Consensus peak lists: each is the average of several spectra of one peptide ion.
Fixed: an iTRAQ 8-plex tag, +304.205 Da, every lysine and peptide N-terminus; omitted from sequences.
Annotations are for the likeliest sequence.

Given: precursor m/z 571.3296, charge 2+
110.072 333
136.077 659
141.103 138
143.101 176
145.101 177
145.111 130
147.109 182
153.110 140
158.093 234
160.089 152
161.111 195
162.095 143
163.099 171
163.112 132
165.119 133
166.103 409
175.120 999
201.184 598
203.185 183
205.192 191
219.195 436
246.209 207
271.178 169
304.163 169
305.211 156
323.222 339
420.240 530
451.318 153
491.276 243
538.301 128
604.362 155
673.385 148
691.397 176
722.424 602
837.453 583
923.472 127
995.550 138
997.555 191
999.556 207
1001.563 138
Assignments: 175.120 is y1, 538.301 is y4, 722.424 is y6, 420.240 is b1, 491.276 is b2, 604.362 is b3, 691.397 is b4, 158.093 is y1-NH3, 271.178 is y2-NH3, 673.385 is b4-H2O, 136.077 is immonium Y, 305.211 is tag ion
Peptide call: DALSYLR (0.99)
Modifications: only the fixed ones | Molecular formula: C44[13C]7H84N13[15N]O15 | Calculated monoisotopic mass: 1140.6446 Da | Protein: DNA helicase II (uvrD, P03018) | Position in protein: 390-396 | Taxon: Escherichia coli | Order taken from the database: Y5-L6

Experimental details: Species: Escherichia coli. Fragment ions were generated by HCD.